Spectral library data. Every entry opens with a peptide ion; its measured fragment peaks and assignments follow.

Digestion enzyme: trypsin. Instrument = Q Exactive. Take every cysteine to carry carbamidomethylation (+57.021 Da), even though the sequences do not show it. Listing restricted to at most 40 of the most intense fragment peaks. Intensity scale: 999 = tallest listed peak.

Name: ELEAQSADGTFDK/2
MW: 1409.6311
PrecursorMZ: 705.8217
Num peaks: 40
155.081 41
163.089 38
169.121 37
169.133 615
175.118 38
183.076 48 int EA-H2O
187.107 356
197.127 714
200.102 161 int AQ
201.086 87 int EA
215.103 75
215.138 880 a2
225.122 420 b2-H2O
227.101 59
243.133 385 b2
244.164 50
262.138 89 y2
311.132 72
312.153 289
354.164 392 b3-H2O
357.249 60
372.177 84 b3
409.204 196 y3
421.167 49 int DGTF
425.199 88 b4-H2O
500.758 459
516.170 90
567.274 300 y5
598.823 56
644.268 223
682.304 278 y6
753.341 189 y7
840.369 571 y8
951.401 229 y9-NH3
968.417 153 y9
1000.509 999
1002.499 163
1039.461 407 y10
1168.507 232 y11
1196.621 190
How sure: 99%